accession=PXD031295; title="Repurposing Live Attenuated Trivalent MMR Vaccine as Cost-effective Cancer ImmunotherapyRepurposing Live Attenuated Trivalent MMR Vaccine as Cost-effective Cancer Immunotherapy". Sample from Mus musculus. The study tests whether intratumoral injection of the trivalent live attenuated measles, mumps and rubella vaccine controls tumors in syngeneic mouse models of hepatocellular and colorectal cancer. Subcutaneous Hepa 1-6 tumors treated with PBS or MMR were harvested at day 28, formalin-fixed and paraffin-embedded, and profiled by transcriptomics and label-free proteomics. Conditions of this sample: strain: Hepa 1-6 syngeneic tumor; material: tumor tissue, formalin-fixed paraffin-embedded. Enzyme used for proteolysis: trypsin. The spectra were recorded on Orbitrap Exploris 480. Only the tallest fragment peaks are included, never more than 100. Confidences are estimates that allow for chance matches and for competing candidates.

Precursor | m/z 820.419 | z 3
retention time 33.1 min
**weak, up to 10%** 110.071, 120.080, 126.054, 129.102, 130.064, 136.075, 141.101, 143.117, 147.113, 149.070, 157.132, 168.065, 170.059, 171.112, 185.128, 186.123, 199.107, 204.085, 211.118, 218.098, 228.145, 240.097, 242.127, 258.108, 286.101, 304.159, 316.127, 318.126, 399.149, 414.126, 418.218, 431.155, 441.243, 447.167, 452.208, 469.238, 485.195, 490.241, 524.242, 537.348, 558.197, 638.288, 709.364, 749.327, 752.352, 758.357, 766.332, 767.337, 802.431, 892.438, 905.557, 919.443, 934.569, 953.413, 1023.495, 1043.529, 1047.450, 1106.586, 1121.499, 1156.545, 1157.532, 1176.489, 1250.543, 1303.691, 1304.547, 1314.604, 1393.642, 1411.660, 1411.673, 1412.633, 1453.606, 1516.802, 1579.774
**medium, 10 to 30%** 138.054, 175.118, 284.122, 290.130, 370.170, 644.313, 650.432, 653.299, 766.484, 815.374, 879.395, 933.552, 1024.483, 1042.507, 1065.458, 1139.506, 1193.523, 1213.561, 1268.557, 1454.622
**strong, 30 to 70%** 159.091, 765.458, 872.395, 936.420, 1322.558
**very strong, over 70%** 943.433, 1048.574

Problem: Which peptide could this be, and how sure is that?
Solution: ARPVILDPADPTGNVAGGNPEGWR
Confidence in the match: very strong
Other possibilities: none in contention

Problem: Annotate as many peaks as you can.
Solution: {"143.12": "VA-CO internal", "159.09": "immonium W", "171.11": "VA internal", "175.12": "y1", "199.11": "PT internal", "211.12": "b2-NH3", "228.15": "b2", "284.12": "DPA internal", "370.17": "PTGN internal", "399.15": "DPAD internal", "418.22": "y3", "469.24": "PTGNV internal", "537.35": "b5", "644.31": "y5", "650.43": "b6", "709.36": "b14++", "758.36": "y6", "765.46": "b7", "815.37": "y7", "872.40": "y8", "905.56": "a9", "933.55": "b9", "943.43": "y9", "1024.48": "y10-H2O", "1042.51": "y10", "1048.57": "b10", "1139.51": "y11-NH3", "1156.55": "y11", "1213.56": "y12", "1303.69": "b13", "1314.60": "y13", "1393.64": "y14-H2O", "1411.67": "y14", "1516.80": "b15"}
Probable second peptide in the scan: WMEQEGPEYWER, 2+, precursor 820.35. Ions: y2 304.16, b2 318.13, b3 447.17, y3 490.24, y4 653.30, y6 879.40, y7 936.42, y8 1065.46, y9 1193.52, y10 1322.56, y11 1453.61